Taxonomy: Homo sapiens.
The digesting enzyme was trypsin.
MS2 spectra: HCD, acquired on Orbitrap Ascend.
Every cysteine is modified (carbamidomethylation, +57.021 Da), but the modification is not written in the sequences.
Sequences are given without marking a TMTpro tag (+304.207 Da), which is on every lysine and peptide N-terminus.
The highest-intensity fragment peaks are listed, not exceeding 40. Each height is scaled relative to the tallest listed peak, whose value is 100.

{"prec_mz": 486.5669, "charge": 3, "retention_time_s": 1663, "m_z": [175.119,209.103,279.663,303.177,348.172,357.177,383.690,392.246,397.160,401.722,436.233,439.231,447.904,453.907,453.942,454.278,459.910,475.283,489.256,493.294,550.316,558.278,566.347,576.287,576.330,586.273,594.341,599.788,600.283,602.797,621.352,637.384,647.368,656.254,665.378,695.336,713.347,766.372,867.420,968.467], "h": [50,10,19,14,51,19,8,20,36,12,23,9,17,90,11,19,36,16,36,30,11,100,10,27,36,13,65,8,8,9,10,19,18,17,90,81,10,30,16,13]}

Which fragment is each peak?
y(1) = 175.119, y(2) = 303.177, y(3) = 489.256, y(4) = 656.254, y(5)++ = 397.160, b(1) = 392.246, b(2) = 493.294, b(3) = 594.341, b(4) = 665.378, b(5)++ = 401.722, y(4)-H3PO4 = 558.278, y(5)-H3PO4 = 695.336, y(5)-H3PO4++ = 348.172, y(6)-H3PO4 = 766.372, y(6)-H3PO4++ = 383.690, y(7)-H3PO4 = 867.420, y(8)-H3PO4 = 968.467, b(2)-H2O = 475.283, b(3)-H2O = 576.330, b(4)-H2O = 647.368, b(6)-H3PO4++ = 436.233, a(3) = 566.347, a(4) = 637.384, prec-H3PO4+++ = 453.907, int(AH) = 209.103

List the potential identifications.
- STTAHS[Phospho]WQR: 99%